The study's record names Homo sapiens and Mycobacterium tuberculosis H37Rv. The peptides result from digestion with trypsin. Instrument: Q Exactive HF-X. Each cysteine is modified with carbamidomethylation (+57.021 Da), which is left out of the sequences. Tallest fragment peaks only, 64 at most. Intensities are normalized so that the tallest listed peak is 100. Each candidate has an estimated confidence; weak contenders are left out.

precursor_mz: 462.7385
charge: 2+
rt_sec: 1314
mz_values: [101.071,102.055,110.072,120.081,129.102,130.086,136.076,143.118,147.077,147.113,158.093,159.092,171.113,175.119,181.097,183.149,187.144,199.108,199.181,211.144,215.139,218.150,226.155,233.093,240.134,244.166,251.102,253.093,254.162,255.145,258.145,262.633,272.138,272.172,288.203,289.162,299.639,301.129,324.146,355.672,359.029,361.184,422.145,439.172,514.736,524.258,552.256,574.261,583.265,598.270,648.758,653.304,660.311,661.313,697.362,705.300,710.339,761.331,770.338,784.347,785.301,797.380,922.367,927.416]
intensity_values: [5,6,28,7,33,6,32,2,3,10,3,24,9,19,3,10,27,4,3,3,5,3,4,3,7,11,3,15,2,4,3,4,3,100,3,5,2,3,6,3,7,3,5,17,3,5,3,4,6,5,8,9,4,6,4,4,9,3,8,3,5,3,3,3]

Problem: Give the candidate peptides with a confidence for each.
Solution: TLWHDPR
P(correct): 85%
Also possible: another sequence or form (confidence 15%)

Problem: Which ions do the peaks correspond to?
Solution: 110.07 -> imm. H, 158.09 -> y1-17, 159.09 -> imm. W, 175.12 -> y1, 187.14 -> a2, 215.14 -> b2, 253.09 -> internal HD, 254.16 -> y2-18, 255.15 -> y2-17, 262.63 -> y4^2+, 272.17 -> y2, 324.15 -> internal WH, 355.67 -> y5^2+, 439.17 -> internal WHD, 524.26 -> y4, 552.26 -> internal LWHD, 653.30 -> b5, 710.34 -> y5

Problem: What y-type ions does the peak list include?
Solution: y1, y2, y4 and y5.

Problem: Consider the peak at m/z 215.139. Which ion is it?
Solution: Peak m/z 215.139 -> b2: the first 2 residues (TL), charge 1+.

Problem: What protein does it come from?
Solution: Thrombospondin-1 (THBS1, P07996, Homo sapiens), residues 1092 to 1098; number of other genes with the same peptide: 1.

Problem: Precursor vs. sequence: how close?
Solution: Since the calculated m/z is 462.7380, the error works out to +1.2 ppm.